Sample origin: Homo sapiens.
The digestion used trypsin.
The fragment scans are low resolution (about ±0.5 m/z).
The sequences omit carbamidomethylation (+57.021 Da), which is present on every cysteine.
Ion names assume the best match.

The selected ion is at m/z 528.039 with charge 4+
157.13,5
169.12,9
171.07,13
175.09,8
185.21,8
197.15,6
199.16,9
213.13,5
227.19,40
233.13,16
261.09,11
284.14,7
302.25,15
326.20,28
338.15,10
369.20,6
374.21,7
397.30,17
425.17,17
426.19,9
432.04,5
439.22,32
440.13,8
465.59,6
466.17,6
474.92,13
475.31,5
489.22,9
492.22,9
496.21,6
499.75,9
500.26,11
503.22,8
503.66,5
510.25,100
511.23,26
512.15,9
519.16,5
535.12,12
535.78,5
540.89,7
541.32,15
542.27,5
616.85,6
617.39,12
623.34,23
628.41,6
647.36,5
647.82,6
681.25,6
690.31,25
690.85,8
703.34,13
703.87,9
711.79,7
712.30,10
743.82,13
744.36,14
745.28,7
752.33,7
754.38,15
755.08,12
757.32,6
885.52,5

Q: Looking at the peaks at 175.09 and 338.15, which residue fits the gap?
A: Observed difference: 163.06. Matching residue: tyrosine (Y). Residue mass: 163.06.

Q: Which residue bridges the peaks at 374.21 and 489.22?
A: That is a gap of 115.01, so it matches aspartate (D) (residue mass 115.03).

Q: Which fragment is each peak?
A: 175.09 is y_1 +R, 338.15 is y_2 +Y, 439.22 is y_3 +T, 510.25 is y_4 +A, 623.34 is y_5 +I, 752.33 is y_6 +E, 690.31 is y_11++, 754.38 is y_12++ +K, 261.09 is b_2 +M[Oxidation]L, 374.21 is b_3 +L, 489.22 is b_4 +D, 744.36 is b_12++, 157.13 is y_1-H2O, 492.22 is y_4-H2O, 712.30 is b_6-H2O, 233.13 is a_2, 440.13 is y_3 isotope, 511.23 is y_4 isotope

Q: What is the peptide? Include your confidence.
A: M[Oxidation]LLDIKTRLEQEIATYR
Match confidence: 0.99

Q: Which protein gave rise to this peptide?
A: Keratin, type I cytoskeletal 15 (KRT15, P19012), residues 391 to 407; the same sequence is also encoded elsewhere (other genes: 1).

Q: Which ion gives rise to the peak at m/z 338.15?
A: Peak m/z 338.15 -> y_2: the last 2 residues (YR), charge 1+.

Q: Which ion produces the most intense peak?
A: The peak at m/z 510.25 is assigned to y_4, which represents the last 4 residues (ATYR), charge 1+.